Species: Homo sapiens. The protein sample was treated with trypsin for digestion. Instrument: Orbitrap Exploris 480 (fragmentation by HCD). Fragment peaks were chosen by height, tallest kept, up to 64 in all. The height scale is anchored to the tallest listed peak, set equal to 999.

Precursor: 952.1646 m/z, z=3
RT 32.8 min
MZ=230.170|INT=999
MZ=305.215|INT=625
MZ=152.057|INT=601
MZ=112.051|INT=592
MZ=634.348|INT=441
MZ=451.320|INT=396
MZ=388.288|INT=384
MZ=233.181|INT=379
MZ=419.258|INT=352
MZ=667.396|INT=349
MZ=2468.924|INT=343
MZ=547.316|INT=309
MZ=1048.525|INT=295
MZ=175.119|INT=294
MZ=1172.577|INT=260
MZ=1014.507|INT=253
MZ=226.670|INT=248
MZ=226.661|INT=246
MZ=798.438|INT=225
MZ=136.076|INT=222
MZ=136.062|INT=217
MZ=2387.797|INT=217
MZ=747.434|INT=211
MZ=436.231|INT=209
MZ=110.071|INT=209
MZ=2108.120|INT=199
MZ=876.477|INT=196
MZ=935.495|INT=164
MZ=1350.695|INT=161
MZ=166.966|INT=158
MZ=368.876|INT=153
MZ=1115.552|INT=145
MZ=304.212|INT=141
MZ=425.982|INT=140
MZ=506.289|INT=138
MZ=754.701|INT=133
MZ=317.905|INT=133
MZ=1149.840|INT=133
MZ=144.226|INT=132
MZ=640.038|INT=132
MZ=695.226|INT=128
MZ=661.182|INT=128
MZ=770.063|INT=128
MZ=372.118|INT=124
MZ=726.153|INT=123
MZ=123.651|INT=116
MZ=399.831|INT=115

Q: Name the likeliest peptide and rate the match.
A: [TMTpro]-NQSLEGDTTK[TMTpro]GTSEMSEK[TMTpro]
Match confidence: secure
Could also be: none close

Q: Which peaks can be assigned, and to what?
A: {"305.215": "whole tag", "419.258": "b1", "451.320": "y1", "547.316": "b2", "634.348": "b3", "667.396": "y3", "747.434": "b4", "770.063": "y16³⁺", "798.438": "y4", "876.477": "b5", "1014.507": "y6", "1048.525": "b7", "1115.552": "y7", "1172.577": "y8"}